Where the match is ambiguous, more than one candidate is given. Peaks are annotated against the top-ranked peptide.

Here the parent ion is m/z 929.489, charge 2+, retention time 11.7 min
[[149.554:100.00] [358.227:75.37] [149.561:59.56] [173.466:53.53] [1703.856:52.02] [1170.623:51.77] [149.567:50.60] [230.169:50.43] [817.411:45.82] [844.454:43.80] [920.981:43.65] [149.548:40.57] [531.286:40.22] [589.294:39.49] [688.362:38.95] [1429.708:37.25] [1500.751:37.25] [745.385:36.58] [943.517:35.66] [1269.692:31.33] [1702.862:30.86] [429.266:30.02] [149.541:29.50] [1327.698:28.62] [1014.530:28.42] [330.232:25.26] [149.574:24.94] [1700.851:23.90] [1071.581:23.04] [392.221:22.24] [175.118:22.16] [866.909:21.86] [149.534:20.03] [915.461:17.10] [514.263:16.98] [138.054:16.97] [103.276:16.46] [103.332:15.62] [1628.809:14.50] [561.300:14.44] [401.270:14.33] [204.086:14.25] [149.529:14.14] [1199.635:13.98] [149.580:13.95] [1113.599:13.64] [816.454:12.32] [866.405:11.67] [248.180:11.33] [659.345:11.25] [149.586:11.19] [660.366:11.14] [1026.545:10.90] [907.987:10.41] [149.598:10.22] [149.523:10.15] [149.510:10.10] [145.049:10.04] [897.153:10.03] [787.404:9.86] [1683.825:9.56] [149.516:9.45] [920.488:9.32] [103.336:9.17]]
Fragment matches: y1+ = 175.12 | y5+ = 531.29 | y6+ = 659.35 | y7+ = 787.40 | y8+ = 915.46 | y9+ = 1014.53 | y10+ = 1113.60 | y11+ = 1170.62 | y12+ = 1269.69 | y13+ = 1429.71 | y14+ = 1500.75 | b1+ = 358.23 | b2+ = 429.27 | b3+ = 589.29 | b4+ = 688.36 | b5+ = 745.39 | b6+ = 844.45 | b7+ = 943.52 | b8+ = 1071.58 | b9+ = 1199.64 | b10+ = 1327.70 | y5-NH3+ = 514.26 | a1+ = 330.23 | a2+ = 401.27 | a3+ = 561.30 | a4+ = 660.37 | a6+ = 816.45 | precursor-H2O++ = 920.49 | precursor-NH3++ = 920.98 | intact tag = 230.17
ID: [TMT6plex]-QAC[Carbamidomethyl]VGVVQQQPTSAR (0.99)
Mods: a TMT 6/10/11-plex tag on the N-terminus and carbamidomethylation on C3; Chemical formula: C74[13C]4H133N24[15N]O25S; Monoisotopic mass: 1856.9730 Da; Bonds covered: 11 of 14; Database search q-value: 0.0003; Source protein: C3H1-type domain-containing protein (CTHT_0062660, G0SE68); Organism: Chaetomium thermophilum; Order taken from the database: P11-A14

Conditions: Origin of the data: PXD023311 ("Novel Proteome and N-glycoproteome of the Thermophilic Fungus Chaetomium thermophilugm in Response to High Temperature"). The sample material stems from Thermochaetoides thermophila. Recorded for this sample: strain: CGMCC 3.17990; material: mycelium; medium: CCM medium; time: 3 days growth; temperature: 30, 50 and 55 °C mixed in one TMT set; fraction: 12. Digested with trypsin. MS instrument: Q Exactive Plus | fragmentation: HCD.